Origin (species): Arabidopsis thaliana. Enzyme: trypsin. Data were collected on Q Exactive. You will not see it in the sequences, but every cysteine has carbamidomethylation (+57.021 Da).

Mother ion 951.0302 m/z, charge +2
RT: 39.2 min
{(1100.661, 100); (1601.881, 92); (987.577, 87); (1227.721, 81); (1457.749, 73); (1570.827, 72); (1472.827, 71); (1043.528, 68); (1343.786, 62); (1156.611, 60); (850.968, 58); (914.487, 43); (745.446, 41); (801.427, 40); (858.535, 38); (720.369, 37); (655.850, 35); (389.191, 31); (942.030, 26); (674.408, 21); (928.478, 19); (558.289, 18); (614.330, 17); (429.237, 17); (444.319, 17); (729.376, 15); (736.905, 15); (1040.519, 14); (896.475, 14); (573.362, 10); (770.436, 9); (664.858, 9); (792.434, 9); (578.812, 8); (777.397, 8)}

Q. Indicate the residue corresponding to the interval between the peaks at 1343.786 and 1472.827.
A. The step is 129.041; glutamate (E) has residue mass 129.043 and matches it.

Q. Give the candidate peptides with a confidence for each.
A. SLVEEDKLELATELLAK (near certain, 99%)

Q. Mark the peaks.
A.
b4+	429.237
y4+	444.319
y5+	573.362
b10++	578.812
b11++	614.330
b12-H2O++	655.850
b12++	664.858
y6+	674.408
b13-H2O++	720.369
b13++	729.376
y7+	745.446
b14-NH3++	777.397
y14-H2O++	792.434
y15++	850.968
y8+	858.535
b8-H2O+	896.475
b8+	914.487
prec-H2O++	942.030
y9+	987.577
b9+	1043.528
y10+	1100.661
b10+	1156.611
y12+	1343.786
b13+	1457.749
y13+	1472.827
b14+	1570.827
y14+	1601.881

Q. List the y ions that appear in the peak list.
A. y4, y5, y6, y7, y8, y9, y10, y12, y13, y14 and y15.

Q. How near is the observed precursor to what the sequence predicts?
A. From the calculated m/z, 951.0275, an error of +2.8 ppm follows.